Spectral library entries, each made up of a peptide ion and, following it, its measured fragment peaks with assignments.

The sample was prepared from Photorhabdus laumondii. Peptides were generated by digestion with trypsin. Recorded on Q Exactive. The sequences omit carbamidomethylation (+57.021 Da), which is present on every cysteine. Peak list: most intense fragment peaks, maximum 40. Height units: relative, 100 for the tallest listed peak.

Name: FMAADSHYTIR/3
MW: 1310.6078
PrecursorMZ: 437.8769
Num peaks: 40
104.0535 20 M immonium
110.0718 21 H immonium
115.0871 17 internal AA-CO
120.0812 100 F immonium
129.1026 20
136.0761 11 Y immonium
143.0818 12 internal AA
143.1181 9
147.1131 10
159.0767 15 internal AD-CO
169.1339 11
173.1288 11
175.0901 10
175.1192 28 y1
187.0716 12 internal AD
197.1290 9
199.1808 14
201.1237 14
203.1181 76
217.0822 16
217.1373 23
245.0766 11
251.1217 44 a2
288.2032 9 y2
322.6810 10
323.1827 25
345.1900 15 y5²⁺
388.7065 20 y6²⁺
389.2511 22 y3
446.2200 16 y7²⁺
481.7390 22 y8²⁺
502.3349 11
517.2578 45 y9²⁺
552.3149 30 y4
574.3250 14
631.3593 39
645.3586 15
689.3740 12 y5
776.4063 12 y6
891.4327 15 y7
Estimated confidence: very strong, 99%

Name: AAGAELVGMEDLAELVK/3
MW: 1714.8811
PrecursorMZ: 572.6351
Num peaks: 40
129.0662 17 internal AG
129.1026 12 y1-H2O
130.0866 19 y1-NH3
143.0818 30 b2
147.1131 42 y1
161.0746 33 internal GM-CO
185.1650 12
189.0694 27 internal GM
200.1033 29 b3
201.0876 25 internal AE
201.1234 15
243.1317 15 internal EL
245.0769 13 internal ED
246.1815 35 y2
258.1090 34 internal GAE
271.1401 17 b4
314.1715 39 internal AEL
329.1453 17 internal AGAE
359.2660 30 y3
371.1929 26 internal GAEL
400.1830 36 b5
424.2174 14
429.1986 20 internal EDLA
442.2261 22
468.2470 19
485.2728 26 a6
488.3088 41 y4
513.2664 56 b6
542.2861 20
559.3458 100 y5
570.2886 13
612.3373 20 b7
669.3581 36 b8
672.4297 50 y6
787.4574 96 y7
898.4893 21 y8-H2O
916.4996 89 y8
1047.5420 15 y9
1104.5624 67 y10
1203.6293 13 y11
Estimated confidence: very strong, 99%

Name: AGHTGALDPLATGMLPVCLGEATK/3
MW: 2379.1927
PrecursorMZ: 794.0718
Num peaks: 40
169.1337 6
183.1494 5 internal PL-CO
211.1440 4 internal PL
228.1346 6
290.1168 4 internal TGM
357.1579 5 internal PVC
410.7011 10 b9²⁺
453.2466 5
467.2431 8 b10²⁺
487.7526 20 y9²⁺
502.7617 8 b11²⁺
505.2625 8 y5
537.2734 4
544.2864 11
572.7914 24 b13-H2O²⁺
581.7968 10 b13²⁺
608.3151 5 b7
618.3461 6 y6
656.3057 4 internal PVCLGE
705.3325 7 b8-H2O
723.3421 27 b8
727.3444 4
778.3764 17 y7
807.9155 5
820.3971 5 b9
864.4585 5
877.4457 6 y8
933.4796 10 b10
956.4926 4 y9-H2O
974.4985 100 y9
1004.5159 9 b11
1087.5797 14 y10
1144.5765 6 b13-H2O
1162.5862 11 b13
1218.6266 5 y11
1275.6421 9 y12
1293.6270 11 b14
1376.6962 5 y13
1406.7122 5 b15
1430.7030 4 y14-NH3
Estimated confidence: very strong, 99%

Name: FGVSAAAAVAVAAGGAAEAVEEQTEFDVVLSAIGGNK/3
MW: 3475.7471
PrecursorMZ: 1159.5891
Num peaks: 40
318.1786 13 y3
375.1989 100 y4
471.2572 11 y5-NH3
488.2854 31 y5
528.2455 11
559.3242 41 y6
600.8199 18
604.3126 20 b7
627.3134 15
636.3446 15
646.3527 91 y7
657.3401 18 b8-H2O
671.8613 12
675.3463 38 b8
698.3497 24
703.3792 11
746.3945 16
756.4095 13 b9-H2O
759.4366 74 y8
774.4142 58 b9
827.4321 11
845.4518 62 b10
858.5067 56 y9
868.4577 17
916.4915 13
944.5205 45 b11
957.5821 24 y10
1015.5577 28 b12
1072.5988 40 y11
1086.5966 19 b13
1219.6704 49 y12
1271.6713 11 b16
1348.7142 38 y13
1449.7638 47 y14
1560.8005 16 y15-NH3
1577.8246 17 y15
1706.8604 22 y16
1835.9041 27 y17
1836.9083 33 y17 13C
1935.9814 13
Estimated confidence: very strong, 99%

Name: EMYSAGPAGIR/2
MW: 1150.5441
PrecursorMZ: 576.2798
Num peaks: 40
84.0815 5
86.0972 26 L/I immonium
102.0555 7 a1
104.0536 3 M immonium
110.0720 4
120.0811 18
129.1026 10
136.0759 100 Y immonium
167.0816 14
175.1192 12 y1
185.0923 31
215.0850 7
223.1082 12 internal YS-CO
233.0950 65 a2
233.1650 17
243.0800 6 b2-H2O
251.1025 9 internal YS
257.1606 5 y5²⁺
261.0906 33 b2
261.1597 13
267.1163 4
304.1291 4
345.2250 7 y3
378.1496 4
406.1424 6 b3-H2O
440.2623 7
475.1651 17
493.1752 7 b4-H2O
513.3148 28 y5
549.2694 4
553.3109 4 y6-NH3
554.3059 5
570.3365 84 y6
641.3734 48 y7
728.4050 74 y8
729.4191 16 y8 13C
793.3374 8
828.4073 9
891.4690 51 y9
1039.4705 4
Estimated confidence: very strong, 99%